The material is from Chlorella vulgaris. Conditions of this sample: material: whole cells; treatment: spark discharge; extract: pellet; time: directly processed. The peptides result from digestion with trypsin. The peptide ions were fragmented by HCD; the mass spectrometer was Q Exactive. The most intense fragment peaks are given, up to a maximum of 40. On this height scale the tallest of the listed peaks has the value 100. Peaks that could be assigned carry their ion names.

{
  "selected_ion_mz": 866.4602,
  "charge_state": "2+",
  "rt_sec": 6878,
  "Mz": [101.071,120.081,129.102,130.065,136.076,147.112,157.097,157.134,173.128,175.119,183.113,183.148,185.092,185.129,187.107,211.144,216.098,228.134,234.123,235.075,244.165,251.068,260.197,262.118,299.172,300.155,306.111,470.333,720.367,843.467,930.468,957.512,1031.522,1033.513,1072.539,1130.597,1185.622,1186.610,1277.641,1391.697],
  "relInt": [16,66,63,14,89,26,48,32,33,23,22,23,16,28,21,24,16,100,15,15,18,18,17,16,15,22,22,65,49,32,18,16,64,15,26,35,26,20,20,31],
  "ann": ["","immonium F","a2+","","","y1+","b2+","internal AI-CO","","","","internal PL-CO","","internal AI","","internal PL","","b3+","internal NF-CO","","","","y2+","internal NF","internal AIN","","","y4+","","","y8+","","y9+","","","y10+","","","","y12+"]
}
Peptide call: GVAINFVTTDDEPLLK - 0.99
Precursor mass error: -1.9 ppm
Matched intensity: 56%
Bonds covered: 9 of 15
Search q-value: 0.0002
Protein: RNA helicase (D9Q98_008172, A0A9D4TG32)
Protein positions: 2089-2104
Organism: Chlorella vulgaris